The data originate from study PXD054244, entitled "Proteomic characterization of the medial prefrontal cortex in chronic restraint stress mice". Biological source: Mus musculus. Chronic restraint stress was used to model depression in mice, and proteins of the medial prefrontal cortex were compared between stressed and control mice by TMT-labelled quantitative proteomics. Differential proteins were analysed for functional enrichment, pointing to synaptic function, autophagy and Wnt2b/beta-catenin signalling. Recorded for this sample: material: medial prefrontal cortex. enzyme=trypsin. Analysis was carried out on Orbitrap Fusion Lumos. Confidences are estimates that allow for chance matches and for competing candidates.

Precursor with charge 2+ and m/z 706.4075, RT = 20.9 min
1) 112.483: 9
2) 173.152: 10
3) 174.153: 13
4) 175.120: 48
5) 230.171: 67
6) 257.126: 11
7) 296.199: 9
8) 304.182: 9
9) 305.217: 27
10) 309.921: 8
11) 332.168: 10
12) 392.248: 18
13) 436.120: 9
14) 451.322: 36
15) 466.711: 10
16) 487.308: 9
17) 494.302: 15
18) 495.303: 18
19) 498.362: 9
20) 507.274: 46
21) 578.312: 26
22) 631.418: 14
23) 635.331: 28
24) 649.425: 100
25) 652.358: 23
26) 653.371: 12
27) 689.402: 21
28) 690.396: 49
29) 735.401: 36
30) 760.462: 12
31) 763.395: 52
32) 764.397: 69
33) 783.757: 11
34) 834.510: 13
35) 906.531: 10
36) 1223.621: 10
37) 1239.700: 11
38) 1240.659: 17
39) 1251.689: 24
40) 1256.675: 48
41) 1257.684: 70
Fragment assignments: y1 +K(+304.21) at 451.32, y3 +PT at 649.43, y5 +GQ at 834.51, b1 +(+304.21)-S at 392.25, b2 +D at 507.27, b3 +A at 578.31, b4 +G at 635.33, b5 +Q at 763.40, y3-H2O at 631.42, y4-NH3 at 760.46, a5 at 735.40, internal AGQ at 257.13, tag ion at 305.22
Likeliest peptide: (+304.21)-SDAGQPTK(+304.21), 0.98
Theoretical neutral mass: 1410.7964 Da | Intensity explained: 40% | Bond coverage: 6 of 7 | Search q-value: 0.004 | Protein: Serine/threonine-protein kinase WNK1 (Wnk1, P83741) | Residues: 1930-1937 | Protein's organism: Mus musculus | Precursor neutral mass: 1410.800 Da